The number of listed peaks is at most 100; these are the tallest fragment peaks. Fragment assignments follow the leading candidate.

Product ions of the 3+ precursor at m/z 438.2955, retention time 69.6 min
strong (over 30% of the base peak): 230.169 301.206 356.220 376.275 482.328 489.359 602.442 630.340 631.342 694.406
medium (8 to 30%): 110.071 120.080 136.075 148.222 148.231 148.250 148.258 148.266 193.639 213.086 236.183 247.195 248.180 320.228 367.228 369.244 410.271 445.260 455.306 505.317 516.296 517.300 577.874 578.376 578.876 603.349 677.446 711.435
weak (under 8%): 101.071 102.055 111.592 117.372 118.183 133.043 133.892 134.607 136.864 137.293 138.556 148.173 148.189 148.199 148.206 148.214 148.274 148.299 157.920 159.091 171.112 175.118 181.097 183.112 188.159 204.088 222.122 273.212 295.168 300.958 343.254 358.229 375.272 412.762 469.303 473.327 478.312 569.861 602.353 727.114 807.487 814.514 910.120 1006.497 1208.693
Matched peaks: 193.639 [b(1)^2] | 230.169 [cleaved tag] | 356.220 [b(4)^2] | 376.275 [y(1)] | 412.762 [b(5)^2] | 455.306 [y(6)-H2O^2] | 469.303 [b(6)^2] | 482.328 [b(2)-NH3] | 489.359 [y(2)] | 602.442 [y(3)] | 694.406 [b(4)-NH3] | 711.435 [b(4)] | 807.487 [b(5)-NH3] | 814.514 [y(5)]
Top candidate: (+229.16)-RLPDLIK(+229.16)
Probability correct: 75%
Other possibilities: none close
Measured neutral mass: 1311.865 Da

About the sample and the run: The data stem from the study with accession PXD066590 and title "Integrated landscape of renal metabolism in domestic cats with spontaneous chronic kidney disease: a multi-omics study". Sampled organism(s): Felis catus. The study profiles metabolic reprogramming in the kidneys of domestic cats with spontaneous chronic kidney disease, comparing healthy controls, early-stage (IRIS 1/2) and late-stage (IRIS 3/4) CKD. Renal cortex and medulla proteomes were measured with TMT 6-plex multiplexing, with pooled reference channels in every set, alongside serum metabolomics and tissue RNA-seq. Conditions of this sample: material: kidney cortex. enzyme=trypsin. MS/MS acquired on Orbitrap Fusion Lumos.